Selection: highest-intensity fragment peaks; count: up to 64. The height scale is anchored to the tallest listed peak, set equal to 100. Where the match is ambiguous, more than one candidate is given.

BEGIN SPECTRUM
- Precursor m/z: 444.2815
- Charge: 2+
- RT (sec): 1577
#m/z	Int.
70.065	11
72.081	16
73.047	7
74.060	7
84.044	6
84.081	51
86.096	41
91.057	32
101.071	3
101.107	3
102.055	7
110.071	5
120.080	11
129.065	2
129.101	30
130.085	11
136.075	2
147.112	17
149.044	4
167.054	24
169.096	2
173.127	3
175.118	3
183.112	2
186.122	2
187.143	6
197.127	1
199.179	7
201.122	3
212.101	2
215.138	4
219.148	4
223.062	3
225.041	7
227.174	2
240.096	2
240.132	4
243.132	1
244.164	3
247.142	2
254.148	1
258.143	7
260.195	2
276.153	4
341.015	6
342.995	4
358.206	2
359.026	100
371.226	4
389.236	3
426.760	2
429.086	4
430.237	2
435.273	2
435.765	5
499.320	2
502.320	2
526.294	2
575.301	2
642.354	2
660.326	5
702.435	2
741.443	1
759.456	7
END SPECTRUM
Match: KGTVLLEK
Certainty: 99%
Modifications: none
Precursor error: -0.4 ppm
Explained intensity: 44%
Bond coverage: 6 of 7
Protein's organism: Sparus aurata
Neutral mass: 886.548 Da
Order not shown by the fragments: T3-V4
Matched peaks:
immonium K-NH3 84.08
immonium L/I 86.10
y(1)-H2O 129.10
y(1) 147.11
immonium V 72.08
y(1)-NH3 130.09
y(2)-H2O 258.14
immonium E 102.06
y(7) 759.46
immonium T 74.06
immonium E-H2O 84.04
p-NH3²⁺ 435.77
y(2) 276.15
b(7)²⁺ 371.23
y(3) 389.24
a(1) 101.11
y(4) 502.32
b(5) 499.32
b(2)-NH3 169.10
y(6) 702.44
b(2) 186.12
p-H2O²⁺ 435.27
b(7) 741.44

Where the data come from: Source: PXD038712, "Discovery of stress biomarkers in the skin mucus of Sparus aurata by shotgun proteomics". Species of origin: Sparus aurata. Sample details: material: skin mucus; treatment: hypoxia. Digestion of the proteins employed trypsin. Measurements were performed with Q Exactive as the instrument.